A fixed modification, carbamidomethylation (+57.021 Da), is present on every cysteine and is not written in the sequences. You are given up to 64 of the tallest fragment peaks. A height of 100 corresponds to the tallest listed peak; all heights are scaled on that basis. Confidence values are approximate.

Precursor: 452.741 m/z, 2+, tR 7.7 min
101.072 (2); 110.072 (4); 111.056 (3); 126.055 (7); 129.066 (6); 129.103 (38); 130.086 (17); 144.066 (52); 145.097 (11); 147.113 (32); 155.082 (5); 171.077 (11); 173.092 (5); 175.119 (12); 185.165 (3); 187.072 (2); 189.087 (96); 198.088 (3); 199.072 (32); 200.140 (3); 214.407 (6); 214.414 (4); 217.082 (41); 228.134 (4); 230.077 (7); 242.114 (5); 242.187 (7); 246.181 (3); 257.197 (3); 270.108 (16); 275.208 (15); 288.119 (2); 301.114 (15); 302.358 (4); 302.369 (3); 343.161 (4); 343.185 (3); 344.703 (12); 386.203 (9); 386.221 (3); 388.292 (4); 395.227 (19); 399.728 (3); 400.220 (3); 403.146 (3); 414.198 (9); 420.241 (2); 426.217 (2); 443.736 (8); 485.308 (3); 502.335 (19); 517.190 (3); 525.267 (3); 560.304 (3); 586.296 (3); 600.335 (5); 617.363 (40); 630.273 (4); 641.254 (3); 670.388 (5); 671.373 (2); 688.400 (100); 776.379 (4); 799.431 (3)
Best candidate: DTADNLKK
Confidence: 99%
Formula: C37H65N11O15
Explained intensity: 78%
Protein match: Protein translocase subunit SecY (secY, A0A2S6FBB3)
Position in protein: 338-345
Species: Legionella pneumophila
Order not shown by the fragments: none
Annotation: y(1)-H2O = 129.103 | y(1)-NH3 = 130.086 | internal TA-CO = 145.097 | y(1) = 147.113 | internal TA-H2O = 155.082 | internal TA = 173.092 | internal AD = 187.072 | a(2) = 189.087 | b(2)-H2O = 199.072 | internal NL-CO = 200.140 | b(2) = 217.082 | internal NL = 228.134 | internal DN = 230.077 | internal LK = 242.187 | y(2)-H2O = 257.197 | b(3)-H2O = 270.108 | y(2) = 275.208 | b(3) = 288.119 | internal ADN = 301.114 | internal DNL = 343.161 | y(6)^2 = 344.703 | y(7)-H2O^2 = 386.221 | y(3) = 388.292 | y(7)^2 = 395.227 | b(4) = 403.146 | internal ADNL = 414.198 | precursor-H2O^2 = 443.736 | y(4)-NH3 = 485.308 | y(4) = 502.335 | b(5) = 517.190 | y(5)-NH3 = 600.335 | y(5) = 617.363 | b(6) = 630.273 | y(6)-H2O = 670.388 | y(6)-NH3 = 671.373 | y(6) = 688.400

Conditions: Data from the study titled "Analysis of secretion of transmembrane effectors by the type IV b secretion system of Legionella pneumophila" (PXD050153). Sample origin: Legionella pneumophila. The sample was digested using trypsin. MS2 spectra: HCD, acquired on Q Exactive.